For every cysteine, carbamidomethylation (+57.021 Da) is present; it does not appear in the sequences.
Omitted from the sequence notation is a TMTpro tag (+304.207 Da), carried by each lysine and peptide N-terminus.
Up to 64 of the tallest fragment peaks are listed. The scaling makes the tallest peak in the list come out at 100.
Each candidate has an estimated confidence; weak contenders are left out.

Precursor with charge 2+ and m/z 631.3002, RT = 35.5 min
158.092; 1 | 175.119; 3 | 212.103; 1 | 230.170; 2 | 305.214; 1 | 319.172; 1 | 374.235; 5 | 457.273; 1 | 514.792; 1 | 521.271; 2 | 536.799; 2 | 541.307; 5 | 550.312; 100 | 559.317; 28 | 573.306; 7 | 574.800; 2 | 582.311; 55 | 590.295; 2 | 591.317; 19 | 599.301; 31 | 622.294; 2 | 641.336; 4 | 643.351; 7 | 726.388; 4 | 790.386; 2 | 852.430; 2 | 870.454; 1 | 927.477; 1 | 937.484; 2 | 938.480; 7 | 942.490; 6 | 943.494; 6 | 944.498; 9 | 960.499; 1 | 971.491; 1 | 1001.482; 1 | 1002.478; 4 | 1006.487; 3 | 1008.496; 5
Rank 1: S[Phospho]M[Oxidation]PNLGSR - firm, 99%
Chemical formula: C42[13C]7H86N13[15N]2O19PS
Theoretical neutral mass: 1260.5858 Da
Precursor error: +0.0 ppm
Bonds covered: 4 of 7
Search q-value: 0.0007
From protein: Adhesion G protein-coupled receptor L3 (ADGRL3, Q9HAR2)
Location: 1395-1402
Neutral mass: 1260.586 Da
Ion assignments: y1-17 (158.092); y1 (175.119); tag ion (305.214); y3 (319.172); b2-98 (521.271); precursor-98^2+ (582.311); precursor-64^2+ (599.301); precursor-18^2+ (622.294); y6 (643.351); y7-64 (726.388); y7 (790.386)

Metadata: Species of origin: Homo sapiens. Experimental condition: run type: fraction series; extract: Fe-NTA phosphopeptide enrichment; fraction: 6. Proteolytic enzyme: trypsin. Note that the data were acquired on Orbitrap Ascend with HCD fragmentation.